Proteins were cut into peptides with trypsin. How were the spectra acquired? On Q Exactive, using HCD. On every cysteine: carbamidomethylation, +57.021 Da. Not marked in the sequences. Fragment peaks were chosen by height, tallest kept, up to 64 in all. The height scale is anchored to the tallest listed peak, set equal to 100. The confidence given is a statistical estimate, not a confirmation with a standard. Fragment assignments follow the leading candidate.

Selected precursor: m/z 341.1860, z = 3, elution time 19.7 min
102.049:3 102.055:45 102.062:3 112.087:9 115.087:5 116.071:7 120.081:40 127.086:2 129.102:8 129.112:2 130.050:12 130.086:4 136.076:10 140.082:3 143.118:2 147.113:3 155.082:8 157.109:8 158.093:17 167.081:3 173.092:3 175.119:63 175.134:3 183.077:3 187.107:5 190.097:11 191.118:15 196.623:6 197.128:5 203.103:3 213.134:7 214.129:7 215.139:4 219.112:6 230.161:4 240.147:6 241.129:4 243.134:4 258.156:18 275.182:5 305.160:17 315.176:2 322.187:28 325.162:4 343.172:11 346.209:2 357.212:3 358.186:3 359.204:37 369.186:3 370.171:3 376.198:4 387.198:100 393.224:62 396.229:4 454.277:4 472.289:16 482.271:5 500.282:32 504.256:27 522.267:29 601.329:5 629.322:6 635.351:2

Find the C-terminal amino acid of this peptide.
The residue is arginine (R).

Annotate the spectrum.
* 175.119 = y1 +R
* 322.187 = y2 +F
* 393.224 = y3 +A
* 522.267 = y4 +E
* 635.351 = y5 +L
* 258.156 = b2 +RT
* 387.198 = b3 +E
* 500.282 = b4 +L
* 629.322 = b5 +E
* 157.109 = y1-H2O
* 158.093 = y1-NH3
* 305.160 = y2-NH3
* 376.198 = y3-NH3
* 504.256 = y4-H2O
* 240.147 = b2-H2O
* 241.129 = b2-NH3
* 369.186 = b3-H2O
* 370.171 = b3-NH3
* 482.271 = b4-H2O
* 129.112 = a1
* 230.161 = a2
* 359.204 = a3
* 472.289 = a4
* 601.329 = a5
* 191.118 = internal AF-CO
* 215.139 = internal EL-CO
* 219.112 = internal AF
* 243.134 = internal EL
* 102.055 = immonium E
* 112.087 = immonium R-NH3
* 120.081 = immonium F

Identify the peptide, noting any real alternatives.
RTELEAFR (99%)

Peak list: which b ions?
b2, b3, b4 and b5.

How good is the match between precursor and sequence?
The expected m/z is 341.1857, making the error +0.9 ppm.

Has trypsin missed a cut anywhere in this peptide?
Yes; the enzyme missed 1, after R1.

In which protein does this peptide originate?
Apolipoprotein A-I (APOA1, B5XBH3), residues 151 to 158.